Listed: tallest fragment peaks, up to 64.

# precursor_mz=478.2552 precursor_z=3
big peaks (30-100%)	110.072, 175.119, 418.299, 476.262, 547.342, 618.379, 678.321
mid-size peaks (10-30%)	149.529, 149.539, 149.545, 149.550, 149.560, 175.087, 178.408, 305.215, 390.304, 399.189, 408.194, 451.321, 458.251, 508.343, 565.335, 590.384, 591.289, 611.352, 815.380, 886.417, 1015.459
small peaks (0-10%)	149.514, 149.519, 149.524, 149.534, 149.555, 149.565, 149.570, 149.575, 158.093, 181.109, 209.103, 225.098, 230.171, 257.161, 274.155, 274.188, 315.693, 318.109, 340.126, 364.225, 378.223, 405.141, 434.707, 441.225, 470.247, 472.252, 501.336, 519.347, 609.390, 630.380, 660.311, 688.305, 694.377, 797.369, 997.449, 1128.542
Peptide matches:
1) (tmtpro)-LEAHSDW(ox)VR (90%)
Mods: a TMTpro tag on the N-terminus and oxidation on W7; Formula: C57[13C]7H98N16[15N]2O19; Monoisotopic mass: 1431.7431 Da; Error: +0.5 ppm; Bond coverage: 8 of 8; Organism: Homo sapiens
Matched peaks: y1 175.12, y2 274.19, y3 476.26, y4 591.29, y5 678.32, y6 815.38, y6^2+ 408.19, y7 886.42, y8 1015.46, b1 418.30, b2 547.34, b3 618.38, b4^2+ 378.22, y1-NH3 158.09, y2-NH3 257.16, y3-H2O 458.25, y5-H2O 660.31, y6-H2O 797.37, y6-H2O^2+ 399.19, y7-H2O^2+ 434.71, y8-H2O 997.45, b6-H2O^2+ 470.25, a1 390.30, a2 519.35, a3 590.38, parent-H2O^3+ 472.25, AH-CO internal 181.11, AH internal 209.10, HS internal 225.10, DW(ox) internal 318.11, HSD internal 340.13, SDW(ox) internal 405.14, immonium H 110.07, intact tag 305.22

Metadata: Sample: Homo sapiens. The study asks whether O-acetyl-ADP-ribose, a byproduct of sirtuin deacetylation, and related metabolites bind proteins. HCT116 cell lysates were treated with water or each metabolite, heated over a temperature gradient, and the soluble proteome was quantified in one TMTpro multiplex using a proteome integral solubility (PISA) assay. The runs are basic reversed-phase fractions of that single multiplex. Sample details: strain: HCT116; material: cell lysate; extract: soluble fraction after 48-58 °C heat gradient; multiplexed treatments: water control, O-acetyl-ADP-ribose, ADP-ribose, nicotinamide, NAD, AMP (1 mM each). The proteins underwent trypsin digestion. Spectra were acquired by HCD fragmentation; the instrument was Orbitrap Fusion Lumos.